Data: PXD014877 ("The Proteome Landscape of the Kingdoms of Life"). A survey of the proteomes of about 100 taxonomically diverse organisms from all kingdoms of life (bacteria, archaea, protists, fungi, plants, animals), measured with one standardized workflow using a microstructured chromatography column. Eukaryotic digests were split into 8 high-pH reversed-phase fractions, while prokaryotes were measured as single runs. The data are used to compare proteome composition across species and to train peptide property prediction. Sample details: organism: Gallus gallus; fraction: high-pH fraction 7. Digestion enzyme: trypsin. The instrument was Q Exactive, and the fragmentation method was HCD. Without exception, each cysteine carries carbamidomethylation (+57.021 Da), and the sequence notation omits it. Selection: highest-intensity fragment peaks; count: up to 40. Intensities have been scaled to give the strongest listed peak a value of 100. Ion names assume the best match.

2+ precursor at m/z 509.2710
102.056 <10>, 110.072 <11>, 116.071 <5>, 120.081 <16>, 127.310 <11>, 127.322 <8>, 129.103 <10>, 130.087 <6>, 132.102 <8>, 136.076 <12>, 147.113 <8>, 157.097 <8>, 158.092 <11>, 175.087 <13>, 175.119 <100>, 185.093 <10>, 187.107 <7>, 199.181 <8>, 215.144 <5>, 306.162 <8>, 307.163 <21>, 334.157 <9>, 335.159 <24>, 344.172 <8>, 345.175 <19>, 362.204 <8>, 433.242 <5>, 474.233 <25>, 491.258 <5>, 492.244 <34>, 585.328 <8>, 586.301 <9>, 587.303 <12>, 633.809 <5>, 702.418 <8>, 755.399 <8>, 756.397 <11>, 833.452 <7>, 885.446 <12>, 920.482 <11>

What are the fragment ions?
y1 147.113
y3 362.204
y4 433.242
y7 702.418
y8 833.452
y9 920.482
b2 185.093
y1-18 129.103
y1-17 130.087
y3-17 345.175
a2 157.097

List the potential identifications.
PSMGLVANTK (almost certain)

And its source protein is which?
Monocarboxylate transporter 1 (SLC16A1, P53985, Homo sapiens), residues 314 to 323 (not unique: other genes encoding it, 9).

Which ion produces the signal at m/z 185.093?
m/z 185.093 is labelled b2, which refers to the first 2 residues (PS), charge 1+.

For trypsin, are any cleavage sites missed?
Zero missed sites.

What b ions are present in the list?
b2.